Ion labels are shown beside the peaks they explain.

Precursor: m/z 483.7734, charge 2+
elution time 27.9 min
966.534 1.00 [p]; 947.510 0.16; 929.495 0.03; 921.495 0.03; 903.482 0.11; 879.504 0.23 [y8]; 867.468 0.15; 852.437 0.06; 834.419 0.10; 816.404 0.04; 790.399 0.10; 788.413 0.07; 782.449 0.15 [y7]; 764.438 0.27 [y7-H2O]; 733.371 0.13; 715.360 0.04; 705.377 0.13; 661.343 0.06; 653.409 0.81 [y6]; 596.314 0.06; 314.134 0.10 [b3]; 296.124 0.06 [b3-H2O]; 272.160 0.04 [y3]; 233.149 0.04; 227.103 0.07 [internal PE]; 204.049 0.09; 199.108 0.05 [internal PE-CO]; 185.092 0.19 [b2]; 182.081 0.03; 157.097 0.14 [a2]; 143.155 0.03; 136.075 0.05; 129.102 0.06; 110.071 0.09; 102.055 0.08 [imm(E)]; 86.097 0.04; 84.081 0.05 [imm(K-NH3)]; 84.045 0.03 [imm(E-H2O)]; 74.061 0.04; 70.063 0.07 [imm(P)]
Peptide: SPEPKRPGV (confidence 0.99)
Calculated mass: 965.5294 Da; Bonds covered: 4 of 8; Source protein: Transcription factor SOX-13 (SOX13, Q9UN79); Position in protein: 83-91; Protein's organism: Homo sapiens; Observed mass: 965.532 Da; Order not shown by the fragments: P4-R6, P7-V9

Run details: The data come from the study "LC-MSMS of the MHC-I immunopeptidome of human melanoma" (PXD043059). Material from Homo sapiens was analysed. Recorded for this sample: extract: MHC class I immunoprecipitated peptides. A protease was not used on the sample before the peptides were measured. MS/MS acquired on orbitrap.